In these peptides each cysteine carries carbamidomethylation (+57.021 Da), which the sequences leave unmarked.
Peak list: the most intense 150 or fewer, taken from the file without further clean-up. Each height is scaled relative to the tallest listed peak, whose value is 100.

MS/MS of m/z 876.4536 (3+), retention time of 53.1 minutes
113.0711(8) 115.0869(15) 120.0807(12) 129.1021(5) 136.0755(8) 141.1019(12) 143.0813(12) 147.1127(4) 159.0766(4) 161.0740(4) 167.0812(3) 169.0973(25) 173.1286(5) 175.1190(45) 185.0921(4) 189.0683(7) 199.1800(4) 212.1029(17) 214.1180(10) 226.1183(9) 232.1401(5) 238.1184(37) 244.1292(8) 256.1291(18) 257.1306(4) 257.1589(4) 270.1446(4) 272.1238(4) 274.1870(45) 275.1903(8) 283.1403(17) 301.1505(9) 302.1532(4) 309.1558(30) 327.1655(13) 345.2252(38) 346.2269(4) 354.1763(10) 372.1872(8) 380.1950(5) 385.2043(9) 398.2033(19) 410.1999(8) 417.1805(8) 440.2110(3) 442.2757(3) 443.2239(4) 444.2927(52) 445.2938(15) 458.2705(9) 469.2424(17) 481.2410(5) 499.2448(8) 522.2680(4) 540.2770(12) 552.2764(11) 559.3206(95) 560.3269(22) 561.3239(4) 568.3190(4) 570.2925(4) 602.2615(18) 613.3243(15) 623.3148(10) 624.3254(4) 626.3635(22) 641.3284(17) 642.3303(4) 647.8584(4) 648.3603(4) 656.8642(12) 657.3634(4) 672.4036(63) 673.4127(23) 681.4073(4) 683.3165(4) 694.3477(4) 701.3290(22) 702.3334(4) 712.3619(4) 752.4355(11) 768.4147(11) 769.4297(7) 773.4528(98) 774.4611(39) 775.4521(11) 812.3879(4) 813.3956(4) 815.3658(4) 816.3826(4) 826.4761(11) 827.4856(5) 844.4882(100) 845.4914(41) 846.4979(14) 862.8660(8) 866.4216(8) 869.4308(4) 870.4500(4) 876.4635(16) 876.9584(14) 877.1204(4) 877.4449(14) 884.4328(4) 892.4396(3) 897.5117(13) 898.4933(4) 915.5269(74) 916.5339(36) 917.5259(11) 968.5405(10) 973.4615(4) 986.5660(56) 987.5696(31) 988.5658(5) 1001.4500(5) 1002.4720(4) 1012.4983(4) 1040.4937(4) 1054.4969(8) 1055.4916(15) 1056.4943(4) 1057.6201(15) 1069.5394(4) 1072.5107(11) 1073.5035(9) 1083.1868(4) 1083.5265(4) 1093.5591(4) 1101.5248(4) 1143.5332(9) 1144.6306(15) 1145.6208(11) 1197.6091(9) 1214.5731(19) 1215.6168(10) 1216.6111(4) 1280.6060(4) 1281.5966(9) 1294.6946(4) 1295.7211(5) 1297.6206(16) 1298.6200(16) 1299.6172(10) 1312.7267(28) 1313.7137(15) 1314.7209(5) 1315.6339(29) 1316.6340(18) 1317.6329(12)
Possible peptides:
1. GMLDGQVNSGIAATPASAAAATLDVAVR: 99%
Modified residues: none
Calculated monoisotopic mass: 2626.3385 Da
Matched intensity: 72%
Cleavages seen: 19 of 27
Source protein: Polyamine deacetylase HDAC10 (HDAC10, Q969S8)
Fragment matches: y8 = 844.49 | y7 = 773.45 | y5 = 559.32 | y9 = 915.53 | y6 = 672.40 | y10 = 986.57 | y4 = 444.29 | y1 = 175.12 | y2 = 274.19 | y8 isotope = 845.49 | y7 isotope = 774.46 | y3 = 345.23 | PAS-H2O internal = 238.12 | y9 isotope = 916.53 | y10 isotope = 987.57 | b14 = 1315.63 | y14 = 1312.73 | PA internal = 169.10 | y6 isotope = 673.41 | y5 isotope = 560.33 | b7 = 701.33 | b13 = 1214.57 | PASAA internal = 398.20 | PAS internal = 256.13 | b14 isotope = 1316.63 | b6 = 602.26 | PASAAA internal = 469.24 | VNS-H2O internal = 283.14 | b14-H2O isotope = 1298.62 | b14-H2O = 1297.62 | b11-NH3 = 1055.49 | y4 isotope = 445.29 | y12 = 1144.63 | AA-CO internal = 115.09 | y8 2nd isotope = 846.50 | PASA internal = 327.17 | y9-H2O = 897.51 | y14(2+) = 656.86 | b14 2nd isotope = 1317.63 | PA-CO internal = 141.10 | AA internal = 143.08 | b11 = 1072.51 | y8-H2O = 826.48 | b14-H2O 2nd isotope = 1299.62 | VN internal = 214.12 | VNS internal = 301.15 | y9(2+) = 458.27 | AAT-H2O internal = 226.12 | NSGI internal = 372.19 | y2 isotope = 275.19 | b11-H2O = 1054.50 | AAT internal = 244.13 | b4 = 417.18 | b2 = 189.07 | y8-H2O isotope = 827.49 | y10 2nd isotope = 988.57 | y2-NH3 = 257.16 | y14(2+) isotope = 657.36 | prec-H2O(3+) = 870.45 | b8 = 815.37 | VNS internal isotope = 302.15 | y14-H2O(2+) = 647.86 | b7 isotope = 702.33 | a2 = 161.07 | b7-H2O = 683.32 | ATP internal = 270.14 | b11-NH3 isotope = 1056.49 | PAS internal isotope = 257.13 | y14-H2O(2+) isotope = 648.36 | y9-NH3 = 898.49 | y3 isotope = 346.23 | AS internal = 159.08

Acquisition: organism=Homo sapiens. Precursor fragmentation: HCD.